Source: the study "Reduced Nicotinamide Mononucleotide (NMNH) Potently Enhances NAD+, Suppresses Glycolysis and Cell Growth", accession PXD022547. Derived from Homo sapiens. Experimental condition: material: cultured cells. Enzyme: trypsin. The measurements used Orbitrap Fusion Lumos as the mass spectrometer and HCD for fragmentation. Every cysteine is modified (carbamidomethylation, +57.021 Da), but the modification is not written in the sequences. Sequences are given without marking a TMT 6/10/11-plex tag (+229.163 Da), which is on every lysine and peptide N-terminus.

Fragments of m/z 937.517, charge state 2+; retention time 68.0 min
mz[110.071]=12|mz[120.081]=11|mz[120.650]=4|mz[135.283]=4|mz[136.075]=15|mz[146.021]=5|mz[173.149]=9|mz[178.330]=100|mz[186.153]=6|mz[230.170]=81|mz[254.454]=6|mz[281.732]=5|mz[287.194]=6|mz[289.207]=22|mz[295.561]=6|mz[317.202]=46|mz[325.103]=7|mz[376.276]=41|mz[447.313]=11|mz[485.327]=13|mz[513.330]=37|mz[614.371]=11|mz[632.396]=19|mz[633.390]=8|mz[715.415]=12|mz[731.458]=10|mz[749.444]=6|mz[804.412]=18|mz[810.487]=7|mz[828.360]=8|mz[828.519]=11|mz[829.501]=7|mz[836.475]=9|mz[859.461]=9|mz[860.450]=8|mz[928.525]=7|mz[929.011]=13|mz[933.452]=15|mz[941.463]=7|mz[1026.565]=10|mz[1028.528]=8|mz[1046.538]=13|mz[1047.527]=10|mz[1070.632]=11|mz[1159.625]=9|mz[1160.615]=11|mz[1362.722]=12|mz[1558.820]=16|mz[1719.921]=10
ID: SPVTTLLECMHK
Confidence: confident, 99%
PTMs: only the fixed ones; Theoretical neutral mass: 1873.0207 Da; Bond coverage: 8 of 11; Protein: Double-stranded RNA-specific adenosine deaminase (ADAR, P55265); Protein positions: 614-625; Neutral mass: 1873.019 Da
Ion assignments:
376.276: y1+
804.412: y4+
933.452: y5+
1046.538: y6+
1159.625: y7+
317.202: b1+
513.330: b3+
614.371: b4+
715.415: b5+
828.519: b6+
1070.632: b8+
1028.528: y6-H2O+
810.487: b6-H2O+
289.207: a1+
485.327: a3+
928.525: parent-H2O++
929.011: parent-NH3++
110.071: imm(H)
230.170: cleaved tag